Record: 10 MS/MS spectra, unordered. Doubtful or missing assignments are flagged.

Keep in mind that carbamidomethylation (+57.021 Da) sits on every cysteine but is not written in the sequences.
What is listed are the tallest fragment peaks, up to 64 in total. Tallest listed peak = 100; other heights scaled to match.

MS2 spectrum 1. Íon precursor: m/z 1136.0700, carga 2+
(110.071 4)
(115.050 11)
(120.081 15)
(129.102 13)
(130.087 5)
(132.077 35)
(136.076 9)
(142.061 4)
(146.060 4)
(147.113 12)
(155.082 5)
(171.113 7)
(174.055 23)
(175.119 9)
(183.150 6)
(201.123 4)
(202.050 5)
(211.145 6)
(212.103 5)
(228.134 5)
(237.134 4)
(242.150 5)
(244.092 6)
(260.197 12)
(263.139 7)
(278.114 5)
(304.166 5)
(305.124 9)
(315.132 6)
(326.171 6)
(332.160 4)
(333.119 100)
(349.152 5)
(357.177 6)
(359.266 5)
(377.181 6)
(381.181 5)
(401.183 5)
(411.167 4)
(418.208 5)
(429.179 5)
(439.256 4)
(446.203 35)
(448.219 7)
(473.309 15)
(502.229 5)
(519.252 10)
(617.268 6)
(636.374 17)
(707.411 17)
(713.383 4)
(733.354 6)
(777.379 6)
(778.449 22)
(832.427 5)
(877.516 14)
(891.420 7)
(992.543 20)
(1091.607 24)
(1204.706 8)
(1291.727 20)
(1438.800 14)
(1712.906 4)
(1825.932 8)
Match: NW[Dioxidation]INGSEFSIVDVAAYNVIK, probability 0.90
Residues the ladder does not order: N1-W2, N4-G5, S6-E7
Labelled peaks: 120.081 = imm(F), 129.102 = y1-H2O, 130.087 = y1-NH3, 136.076 = imm(Y), 147.113 = y1, 171.113 = internal VA, 201.123 = internal SI, 228.134 = internal IN, 242.150 = internal VAA, 260.197 = y2, 278.114 = internal YN, 304.166 = internal W[Dioxidation]I-CO, 305.124 = a2, 332.160 = internal W[Dioxidation]I, 333.119 = b2, 349.152 = internal AYN, 357.177 = internal DVAA, 359.266 = y3, 377.181 = internal YNV, 418.208 = a3, 429.179 = b3-NH3, 446.203 = b3, 448.219 = internal AYNV, 473.309 = y4, 617.268 = b5, 636.374 = y5, 707.411 = y6, 778.449 = y7, 877.516 = y8, 992.543 = y9, 1091.607 = y10, 1204.706 = y11, 1291.727 = y12, 1438.800 = y13, 1825.932 = y17

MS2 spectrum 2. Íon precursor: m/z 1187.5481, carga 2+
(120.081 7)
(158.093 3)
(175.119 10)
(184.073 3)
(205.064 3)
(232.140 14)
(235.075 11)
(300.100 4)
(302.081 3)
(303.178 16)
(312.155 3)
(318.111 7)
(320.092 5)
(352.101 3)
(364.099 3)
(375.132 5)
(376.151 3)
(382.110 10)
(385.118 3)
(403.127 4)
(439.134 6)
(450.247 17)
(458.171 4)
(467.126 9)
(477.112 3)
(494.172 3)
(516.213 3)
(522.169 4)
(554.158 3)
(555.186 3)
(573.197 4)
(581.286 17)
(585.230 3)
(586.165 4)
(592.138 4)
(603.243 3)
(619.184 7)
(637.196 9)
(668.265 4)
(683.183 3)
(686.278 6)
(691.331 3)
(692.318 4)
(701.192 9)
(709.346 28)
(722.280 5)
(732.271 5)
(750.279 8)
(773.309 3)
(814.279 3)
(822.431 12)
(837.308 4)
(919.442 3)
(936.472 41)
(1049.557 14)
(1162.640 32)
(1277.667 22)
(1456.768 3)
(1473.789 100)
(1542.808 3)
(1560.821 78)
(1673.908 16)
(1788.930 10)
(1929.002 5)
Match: MSM[Dioxidation]GM[Oxidation]DISPVDLINIQMFAGR, probability 0.65; M[Dioxidation]SMGM[Oxidation]DISPVDLINIQMFAGR, probability 0.25
Same sequence; the site is what is uncertain.
Labelled peaks (top candidate): 120.081 = imm(F), 158.093 = y1-NH3, 175.119 = y1, 205.064 = internal GM[Oxidation], 232.140 = y2, 303.178 = y3, 312.155 = internal PVD, 320.092 = internal GM[Oxidation]D, 364.099 = b3-H2O, 376.151 = internal M[Oxidation]DI, 382.110 = b3, 439.134 = b4, 450.247 = y4, 522.169 = b5-CH4SO, 581.286 = y5, 586.165 = b5, 637.196 = b6-CH4SO, 683.183 = b6-H2O, 692.318 = y6-NH3, 701.192 = b6, 709.346 = y6, 750.279 = b7-CH4SO, 814.279 = b7, 822.431 = y7, 837.308 = b8-CH4SO, 919.442 = y8-NH3, 936.472 = y8, 1049.557 = y9, 1162.640 = y10, 1277.667 = y11, 1456.768 = y13-NH3, 1473.789 = y13, 1542.808 = y14-H2O, 1560.821 = y14, 1673.908 = y15, 1788.930 = y16, 1929.002 = y18-CH4SO

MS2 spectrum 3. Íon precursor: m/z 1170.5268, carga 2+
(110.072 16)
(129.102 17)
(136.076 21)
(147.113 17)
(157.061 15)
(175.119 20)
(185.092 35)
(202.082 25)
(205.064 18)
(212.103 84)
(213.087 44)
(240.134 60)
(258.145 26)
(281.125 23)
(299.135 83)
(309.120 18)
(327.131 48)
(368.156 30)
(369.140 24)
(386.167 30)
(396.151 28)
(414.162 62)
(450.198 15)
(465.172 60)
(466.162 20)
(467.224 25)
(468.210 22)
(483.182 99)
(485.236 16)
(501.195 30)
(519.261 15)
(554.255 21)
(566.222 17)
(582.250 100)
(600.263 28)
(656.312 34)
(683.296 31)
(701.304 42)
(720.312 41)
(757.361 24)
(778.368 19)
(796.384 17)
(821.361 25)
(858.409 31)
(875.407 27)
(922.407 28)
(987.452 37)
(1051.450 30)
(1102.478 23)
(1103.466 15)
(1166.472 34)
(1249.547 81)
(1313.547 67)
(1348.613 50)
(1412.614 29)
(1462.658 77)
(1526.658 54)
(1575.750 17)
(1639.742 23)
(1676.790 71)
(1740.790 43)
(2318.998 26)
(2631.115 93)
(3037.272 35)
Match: DPNSSVTLNVFDETTHW[Dioxidation]M[Oxidation]AK, probability 0.85; something else, probability 0.15
Residues the ladder does not order: D1-P2, H16-A19
Labelled peaks: 110.072 = imm(H), 129.102 = y1-H2O, 147.113 = y1, 185.092 = a2, 202.082 = internal NS, 212.103 = internal PN, 213.087 = b2, 299.135 = a3, 309.120 = b3-H2O, 327.131 = b3, 386.167 = a4, 396.151 = b4-H2O, 414.162 = b4, 483.182 = b5-H2O, 485.236 = internal PNSSV, 501.195 = b5, 566.222 = y4-NH3, 582.250 = b6-H2O, 600.263 = b6, 656.312 = y5-CH4SO, 683.296 = b7-H2O, 701.304 = b7, 720.312 = y5, 757.361 = y6-CH4SO, 796.384 = b8-H2O, 821.361 = y6, 858.409 = y7-CH4SO, 922.407 = y7, 987.452 = y8-CH4SO, 1051.450 = y8, 1102.478 = y9-CH4SO, 1166.472 = y9, 1249.547 = y10-CH4SO, 1313.547 = y10, 1348.613 = y11-CH4SO, 1412.614 = y11, 1462.658 = y12-CH4SO, 1526.658 = y12, 1575.750 = y13-CH4SO, 1639.742 = y13, 1676.790 = y14-CH4SO, 1740.790 = y14

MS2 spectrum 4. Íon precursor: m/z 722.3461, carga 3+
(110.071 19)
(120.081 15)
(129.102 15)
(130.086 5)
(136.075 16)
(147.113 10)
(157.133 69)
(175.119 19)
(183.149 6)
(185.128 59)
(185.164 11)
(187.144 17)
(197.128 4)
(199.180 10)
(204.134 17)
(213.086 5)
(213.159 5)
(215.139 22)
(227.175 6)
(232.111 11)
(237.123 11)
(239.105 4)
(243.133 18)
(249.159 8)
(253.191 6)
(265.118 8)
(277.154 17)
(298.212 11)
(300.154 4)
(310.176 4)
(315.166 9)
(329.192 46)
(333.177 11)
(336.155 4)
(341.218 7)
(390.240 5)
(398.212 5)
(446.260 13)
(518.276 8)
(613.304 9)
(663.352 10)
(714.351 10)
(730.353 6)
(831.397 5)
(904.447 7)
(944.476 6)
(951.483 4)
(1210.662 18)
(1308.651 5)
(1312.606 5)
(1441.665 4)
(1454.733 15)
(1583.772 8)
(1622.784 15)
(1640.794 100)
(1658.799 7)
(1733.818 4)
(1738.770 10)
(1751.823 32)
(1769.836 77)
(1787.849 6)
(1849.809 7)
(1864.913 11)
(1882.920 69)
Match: ALLEGEEDRLNLTSQS[Phospho]PGR, probability 0.90; ALLEGEEDRLNLTS[Phospho]QSPGR, probability 0.05
Same sequence; the site is what is uncertain.
Residues the ladder does not order: A1-L2, G5-D8, R9-T13, S14-S16, P17-G18
Labelled peaks (top candidate): 157.133 = a2, 175.119 = y1, 185.128 = b2, 187.144 = internal LT-CO, 197.128 = internal LT-H2O, 199.180 = internal LL-CO, 215.139 = internal LT, 227.175 = internal LL, 243.133 = internal LE, 298.212 = b3, 300.154 = internal LEG, 329.192 = y3, 341.218 = internal LNL, 398.212 = y4-H3PO4, 613.304 = y6-H3PO4, 663.352 = y12-H3PO4^2+, 714.351 = y7-H3PO4, 1210.662 = y11-H3PO4, 1308.651 = y11, 1454.733 = b13, 1583.772 = y14-H3PO4, 1640.794 = y15-H3PO4, 1738.770 = y15, 1769.836 = y16-H3PO4, 1849.809 = y16-H2O, 1882.920 = y17-H3PO4

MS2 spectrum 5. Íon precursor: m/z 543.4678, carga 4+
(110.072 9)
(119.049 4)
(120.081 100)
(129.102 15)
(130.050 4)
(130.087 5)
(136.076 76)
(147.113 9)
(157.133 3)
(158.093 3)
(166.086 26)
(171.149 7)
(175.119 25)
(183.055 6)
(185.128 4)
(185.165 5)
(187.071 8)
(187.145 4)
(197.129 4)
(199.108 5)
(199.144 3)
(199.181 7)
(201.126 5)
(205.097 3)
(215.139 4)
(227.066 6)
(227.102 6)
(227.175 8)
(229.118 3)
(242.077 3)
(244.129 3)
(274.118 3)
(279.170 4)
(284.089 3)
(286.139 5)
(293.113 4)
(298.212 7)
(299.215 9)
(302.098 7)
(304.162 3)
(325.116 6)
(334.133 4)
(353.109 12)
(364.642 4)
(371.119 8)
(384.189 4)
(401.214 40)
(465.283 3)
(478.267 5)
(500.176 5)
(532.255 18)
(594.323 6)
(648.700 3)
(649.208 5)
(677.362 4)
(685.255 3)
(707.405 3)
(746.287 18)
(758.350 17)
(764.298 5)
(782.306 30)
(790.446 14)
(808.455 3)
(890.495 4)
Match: EDGSFYEFGEDIPEMPER with an aluminium ion in place of three protons (+23.958 Da) (unlocalised), probability 0.40; something else, probability 0.60
Labelled peaks: 120.081 = imm(F), 136.076 = imm(Y), 158.093 = y1-NH3, 175.119 = y1, 187.071 = internal GE, 199.108 = internal PE-CO, 201.126 = internal DI-CO, 205.097 = internal FG, 227.066 = b2-H2O, 227.102 = internal PE, 229.118 = internal DI, 284.089 = b3-H2O, 293.113 = internal YE, 302.098 = b3, 304.162 = y2, 371.119 = b4-H2O, 384.189 = y3-NH3, 401.214 = y3, 532.255 = y4, 685.255 = y5, 764.298 = y6-H2O, 782.306 = y6

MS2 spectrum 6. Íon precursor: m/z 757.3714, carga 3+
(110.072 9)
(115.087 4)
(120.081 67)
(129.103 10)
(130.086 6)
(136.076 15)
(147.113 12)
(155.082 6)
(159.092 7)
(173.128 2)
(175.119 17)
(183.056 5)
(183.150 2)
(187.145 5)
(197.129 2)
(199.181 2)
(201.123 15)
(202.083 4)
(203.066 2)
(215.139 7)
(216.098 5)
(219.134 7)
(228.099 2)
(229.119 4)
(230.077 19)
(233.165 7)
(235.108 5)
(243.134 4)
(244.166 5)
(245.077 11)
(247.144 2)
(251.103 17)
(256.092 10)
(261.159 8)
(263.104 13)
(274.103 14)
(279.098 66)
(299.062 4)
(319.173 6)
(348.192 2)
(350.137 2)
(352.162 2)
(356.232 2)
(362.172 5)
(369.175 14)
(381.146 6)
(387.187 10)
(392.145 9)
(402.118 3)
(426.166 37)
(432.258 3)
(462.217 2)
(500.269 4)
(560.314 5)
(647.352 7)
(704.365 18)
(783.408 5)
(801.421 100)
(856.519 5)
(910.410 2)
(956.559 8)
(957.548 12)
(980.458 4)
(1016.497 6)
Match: DGTLIEDFVFDSQPGSGAIGSR isolated at M+2, probability 0.90
Residues the ladder does not order: D1-T3, E6-D11, S12-Q13, G17-A18, G20-S21
Labelled peaks: 120.081 = imm(F), 155.082 = internal PG, 175.119 = y1, 187.145 = internal TL-CO, 197.129 = internal TL-H2O, 202.083 = internal GSG, 203.066 = internal DS, 215.139 = internal TL, 216.098 = internal SQ, 235.108 = internal DF-CO, 243.134 = internal IE, 245.077 = internal ED, 247.144 = internal FV, 256.092 = b3-H2O, 263.104 = internal DF, 274.103 = b3, 319.173 = y3, 350.137 = internal FDS, 362.172 = internal DFV, 369.175 = b4-H2O, 387.187 = b4, 392.145 = internal EDF, 432.258 = y4, 500.269 = b5, 560.314 = y6, 647.352 = y7, 704.365 = y8, 783.408 = y9-H2O, 801.421 = y9, 1016.497 = y11

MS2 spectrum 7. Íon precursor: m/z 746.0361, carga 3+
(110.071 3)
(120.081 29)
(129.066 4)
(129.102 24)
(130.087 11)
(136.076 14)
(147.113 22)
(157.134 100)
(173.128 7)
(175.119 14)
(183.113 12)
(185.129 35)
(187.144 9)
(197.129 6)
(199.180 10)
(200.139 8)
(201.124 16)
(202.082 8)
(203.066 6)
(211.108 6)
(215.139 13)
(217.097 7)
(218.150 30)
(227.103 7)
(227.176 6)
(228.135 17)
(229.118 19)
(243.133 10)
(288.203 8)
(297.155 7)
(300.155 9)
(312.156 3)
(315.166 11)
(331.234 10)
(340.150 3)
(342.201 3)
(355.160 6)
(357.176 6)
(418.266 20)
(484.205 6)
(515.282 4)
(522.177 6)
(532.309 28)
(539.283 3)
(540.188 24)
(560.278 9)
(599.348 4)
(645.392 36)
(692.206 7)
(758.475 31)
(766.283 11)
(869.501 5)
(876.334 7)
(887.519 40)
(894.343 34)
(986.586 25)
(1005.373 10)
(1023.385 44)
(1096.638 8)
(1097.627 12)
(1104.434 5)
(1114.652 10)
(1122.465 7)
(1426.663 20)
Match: AIDSEPEQEVQVELLNSLAK with an aluminium ion in place of three protons (+23.958 Da) (unlocalised), probability 0.90
Labelled peaks: 129.102 = y1-H2O, 130.087 = y1-NH3, 147.113 = y1, 157.134 = a2, 185.129 = b2, 199.180 = internal LL-CO, 200.139 = y2-H2O, 201.124 = y2-NH3, 202.082 = internal NS, 203.066 = internal DS, 215.139 = internal EL-CO, 218.150 = y2, 227.103 = internal PE, 227.176 = internal LL, 228.135 = internal VQ, 229.118 = internal ID, 243.133 = internal EL, 297.155 = internal LNS-H2O, 300.155 = b3, 315.166 = internal LNS, 331.234 = y3, 342.201 = internal VEL, 355.160 = internal PEQ, 357.176 = internal QEV, 418.266 = y4, 484.205 = internal PEQE, 515.282 = y5-NH3, 522.177 = b5-H2O, 532.309 = y5, 540.188 = b5, 645.392 = y6, 758.475 = y7, 766.283 = b7, 869.501 = y8-H2O, 876.334 = b8-H2O, 887.519 = y8, 894.343 = b8, 986.586 = y9, 1005.373 = b9-H2O, 1023.385 = b9, 1096.638 = y10-H2O, 1097.627 = y10-NH3, 1104.434 = b10-H2O, 1114.652 = y10

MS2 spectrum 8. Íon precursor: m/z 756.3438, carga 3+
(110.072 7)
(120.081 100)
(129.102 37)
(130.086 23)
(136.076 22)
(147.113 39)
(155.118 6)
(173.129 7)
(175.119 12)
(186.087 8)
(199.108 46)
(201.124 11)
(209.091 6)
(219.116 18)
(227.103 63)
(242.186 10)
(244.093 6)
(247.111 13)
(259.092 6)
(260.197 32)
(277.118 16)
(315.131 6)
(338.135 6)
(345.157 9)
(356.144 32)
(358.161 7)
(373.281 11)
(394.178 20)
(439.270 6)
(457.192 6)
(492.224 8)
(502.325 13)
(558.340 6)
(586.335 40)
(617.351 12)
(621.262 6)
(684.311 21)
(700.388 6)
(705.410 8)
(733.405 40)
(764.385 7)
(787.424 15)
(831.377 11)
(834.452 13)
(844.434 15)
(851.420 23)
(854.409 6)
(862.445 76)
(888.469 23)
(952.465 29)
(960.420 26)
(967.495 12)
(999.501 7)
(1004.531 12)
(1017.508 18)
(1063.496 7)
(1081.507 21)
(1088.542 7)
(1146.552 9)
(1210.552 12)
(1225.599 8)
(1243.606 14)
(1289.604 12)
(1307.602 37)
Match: KIS[Phospho]AGFFEPEETSM[Oxidation]DEILK, probability 0.95
Residues the ladder does not order: K1-I2, S3-F6
Labelled peaks: 120.081 = imm(F), 129.102 = y1-H2O, 130.086 = y1-NH3, 147.113 = y1, 199.108 = internal EP-CO, 209.091 = internal EP-H2O, 227.103 = internal EP, 242.186 = b2, 259.092 = internal EE, 260.197 = y2, 277.118 = internal FE, 338.135 = internal EPE-H2O, 356.144 = internal EPE, 358.161 = internal DEI, 373.281 = y3, 439.270 = b5-H3PO4, 457.192 = internal PEET, 502.325 = y4, 586.335 = b6-H3PO4, 617.351 = y5, 684.311 = b6, 700.388 = y6-CH4SO, 733.405 = b7-H3PO4, 764.385 = y6, 787.424 = y7-CH4SO, 831.377 = b7, 851.420 = y7, 862.445 = b8-H3PO4, 888.469 = y8-CH4SO, 952.465 = y8, 960.420 = b8, 1017.508 = y9-CH4SO, 1063.496 = y9-H2O, 1081.507 = y9, 1088.542 = b10-H3PO4, 1146.552 = y10-CH4SO, 1210.552 = y10, 1243.606 = y11-CH4SO, 1307.602 = y11

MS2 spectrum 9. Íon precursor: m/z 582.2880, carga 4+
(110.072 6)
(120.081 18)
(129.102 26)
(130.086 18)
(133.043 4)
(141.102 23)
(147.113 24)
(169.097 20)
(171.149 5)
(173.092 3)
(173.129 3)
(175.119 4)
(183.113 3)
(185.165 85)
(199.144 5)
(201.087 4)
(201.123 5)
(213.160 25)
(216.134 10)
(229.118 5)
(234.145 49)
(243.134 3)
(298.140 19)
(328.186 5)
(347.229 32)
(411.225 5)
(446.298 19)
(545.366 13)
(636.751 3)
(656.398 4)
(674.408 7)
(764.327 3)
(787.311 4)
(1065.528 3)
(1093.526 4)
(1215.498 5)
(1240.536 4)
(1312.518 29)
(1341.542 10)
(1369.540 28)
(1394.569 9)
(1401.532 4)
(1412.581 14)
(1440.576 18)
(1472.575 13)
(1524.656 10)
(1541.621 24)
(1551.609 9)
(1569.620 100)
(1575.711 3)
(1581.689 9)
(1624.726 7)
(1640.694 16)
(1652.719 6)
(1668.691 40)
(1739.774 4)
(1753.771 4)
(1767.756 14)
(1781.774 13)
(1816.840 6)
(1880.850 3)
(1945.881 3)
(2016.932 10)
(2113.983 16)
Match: VLPAELEGFVVCGDGAEVVLSK with a calcium ion in place of two protons (+37.947 Da) (unlocalised), probability 0.90
Labelled peaks: 120.081 = imm(F), 129.102 = y1-H2O, 130.086 = y1-NH3, 133.043 = imm(C(cam)), 141.102 = internal PA-CO, 147.113 = y1, 169.097 = internal PA, 171.149 = internal VV-CO, 173.092 = internal AE-CO, 173.129 = internal LS-CO, 183.113 = internal LS-H2O, 185.165 = a2, 199.144 = internal VV, 201.087 = internal AE, 201.123 = internal LS, 213.160 = b2, 216.134 = y2-H2O, 229.118 = internal EV, 234.145 = y2, 243.134 = internal EL, 298.140 = internal PAE, 328.186 = internal EVV, 347.229 = y3, 411.225 = internal LPAE, 446.298 = y4, 545.366 = y5, 656.398 = y6-H2O, 674.408 = y6, 1065.528 = a10, 1093.526 = b10, 1524.656 = b14, 1581.689 = b15, 1624.726 = a16, 1652.719 = b16, 1753.771 = a17, 1781.774 = b17, 1816.840 = y17, 1880.850 = b18, 1945.881 = y18, 2016.932 = y19, 2113.983 = y20

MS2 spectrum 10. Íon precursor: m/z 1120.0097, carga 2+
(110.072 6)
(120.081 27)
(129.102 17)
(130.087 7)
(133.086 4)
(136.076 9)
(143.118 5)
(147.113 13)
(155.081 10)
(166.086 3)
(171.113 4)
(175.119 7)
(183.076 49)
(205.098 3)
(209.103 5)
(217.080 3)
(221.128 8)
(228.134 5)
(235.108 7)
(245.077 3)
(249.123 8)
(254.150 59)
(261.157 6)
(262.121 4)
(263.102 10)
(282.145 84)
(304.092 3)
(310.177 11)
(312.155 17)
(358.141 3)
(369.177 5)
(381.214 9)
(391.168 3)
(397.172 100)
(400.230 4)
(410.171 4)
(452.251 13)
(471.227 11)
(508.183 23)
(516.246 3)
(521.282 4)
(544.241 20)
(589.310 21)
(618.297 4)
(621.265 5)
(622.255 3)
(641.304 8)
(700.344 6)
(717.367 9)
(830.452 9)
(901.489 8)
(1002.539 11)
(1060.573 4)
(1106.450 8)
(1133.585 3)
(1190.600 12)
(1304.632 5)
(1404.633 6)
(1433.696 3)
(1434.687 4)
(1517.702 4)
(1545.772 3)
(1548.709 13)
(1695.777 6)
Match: [Formyl]-GPVDFFDENGMTALQHAAYK, probability 0.90
From protein: Ankyrin repeat and MYND domain-containing protein 2 (LOC126912202, A0A9R0F1I1)
Residues: 36-55
Taxon: Spodoptera frugiperda
Residues the ladder does not order: G1-P2
Labelled peaks: 110.072 = imm(H), 120.081 = imm(F), 129.102 = y1-H2O, 130.087 = y1-NH3, 136.076 = imm(Y), 147.113 = y1, 155.081 = a2, 183.076 = b2, 209.103 = internal HA, 217.080 = internal DE-CO, 235.108 = internal AY, 245.077 = internal DE, 254.150 = a3, 263.102 = internal DF, 282.145 = b3, 310.177 = y2, 312.155 = internal PVD, 369.177 = a4, 381.214 = y3, 397.172 = b4, 410.171 = internal DFF, 452.251 = y4, 516.246 = a5, 544.241 = b5, 589.310 = y5, 700.344 = y6-NH3, 717.367 = y6, 830.452 = y7, 901.489 = y8, 1002.539 = y9, 1106.450 = b10, 1133.585 = y10, 1190.600 = y11, 1304.632 = y12, 1433.696 = y13, 1548.709 = y14, 1695.777 = y15

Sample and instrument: Species listed for the study: Spodoptera frugiperda and Trichoplusia ni. Protein digestion was performed with trypsin. Peaks come from MaxQuant's processed lists, in which most multiply charged fragments are given as 1+.